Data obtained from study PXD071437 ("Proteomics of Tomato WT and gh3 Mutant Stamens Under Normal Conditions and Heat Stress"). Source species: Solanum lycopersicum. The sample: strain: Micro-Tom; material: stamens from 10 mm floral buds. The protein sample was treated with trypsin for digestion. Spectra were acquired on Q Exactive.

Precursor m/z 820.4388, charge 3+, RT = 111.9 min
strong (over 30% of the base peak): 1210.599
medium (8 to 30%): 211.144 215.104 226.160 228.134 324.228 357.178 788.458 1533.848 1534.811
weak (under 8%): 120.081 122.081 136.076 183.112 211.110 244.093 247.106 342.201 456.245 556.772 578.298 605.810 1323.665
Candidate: LNEVDIIEPLIPSIMNNLEHR (prob. 0.90)
PTMs: none | Intensity explained: 73% | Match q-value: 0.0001 | Protein match: Coatomer subunit beta (LOC101265667, A0A3Q7ERR1) | Protein positions: 123-143 | Taxon: Solanum lycopersicum | Precursor neutral mass: 2458.295 Da
Matched peaks: 211.110 = b2-NH3; 211.144 = internal PL; 215.104 = internal VD; 228.134 = b2; 244.093 = internal NE; 324.228 = internal PLI; 342.201 = internal DII; 357.178 = b3; 456.245 = b4; 605.810 = y10²⁺; 1210.599 = y10; 1323.665 = y11; 1533.848 = y13